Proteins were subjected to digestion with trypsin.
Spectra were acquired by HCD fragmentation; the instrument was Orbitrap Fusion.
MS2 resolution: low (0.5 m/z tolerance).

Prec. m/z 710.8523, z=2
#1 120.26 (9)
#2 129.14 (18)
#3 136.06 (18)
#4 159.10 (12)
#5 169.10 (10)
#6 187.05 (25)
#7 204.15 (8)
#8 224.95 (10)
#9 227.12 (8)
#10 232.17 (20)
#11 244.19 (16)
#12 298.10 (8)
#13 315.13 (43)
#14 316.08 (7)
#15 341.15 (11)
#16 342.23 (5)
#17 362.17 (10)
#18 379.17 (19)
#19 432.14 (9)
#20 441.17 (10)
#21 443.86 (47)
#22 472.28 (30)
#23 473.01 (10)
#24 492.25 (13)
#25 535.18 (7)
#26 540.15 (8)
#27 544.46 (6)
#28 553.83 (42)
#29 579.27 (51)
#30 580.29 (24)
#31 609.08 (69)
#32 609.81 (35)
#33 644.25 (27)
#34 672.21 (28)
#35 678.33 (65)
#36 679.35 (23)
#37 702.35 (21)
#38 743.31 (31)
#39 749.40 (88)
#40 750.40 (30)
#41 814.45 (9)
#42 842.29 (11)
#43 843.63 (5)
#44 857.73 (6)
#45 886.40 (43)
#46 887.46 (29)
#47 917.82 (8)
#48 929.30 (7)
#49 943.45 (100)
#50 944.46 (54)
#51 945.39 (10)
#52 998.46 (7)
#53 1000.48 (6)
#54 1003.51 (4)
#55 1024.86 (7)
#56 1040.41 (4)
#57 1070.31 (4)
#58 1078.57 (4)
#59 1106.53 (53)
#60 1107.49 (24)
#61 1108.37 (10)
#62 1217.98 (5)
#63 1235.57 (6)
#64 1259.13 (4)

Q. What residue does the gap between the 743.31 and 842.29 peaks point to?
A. The spacing of 98.98 matches valine (V), whose residue mass is 99.07.

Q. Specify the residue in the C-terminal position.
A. Arginine, symbol R.

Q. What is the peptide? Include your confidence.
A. ADQYGHAVSLFGR 0.99

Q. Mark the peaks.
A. immonium Y at 136.06 | a2 at 159.10 | b2-H2O at 169.10 | b2 at 187.05 | y2 at 232.17 | b3-NH3 at 298.10 | b3 at 315.13 | y3-NH3 at 362.17 | y3 at 379.17 | y8++ at 443.86 | y9++ at 472.28 | y4 at 492.25 | b5 at 535.18 | y10++ at 553.83 | y5 at 579.27 | y5 13C at 580.29 | a6 at 644.25 | b6 at 672.21 | y6 at 678.33 | y6 13C at 679.35 | b7 at 743.31 | y7 at 749.40 | y7 13C at 750.40 | b8 at 842.29 | y8 at 886.40 | y8 13C at 887.46 | b9 at 929.30 | y9 at 943.45 | y9 13C at 944.46 | y10 at 1106.53 | y10 13C at 1107.49

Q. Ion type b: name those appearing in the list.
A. b2, b3, b5, b6, b7, b8 and b9.

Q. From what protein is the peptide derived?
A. acetyl-CoA carboxylase (LOC108715603, A0A1L8HZX3), residues 467 to 479.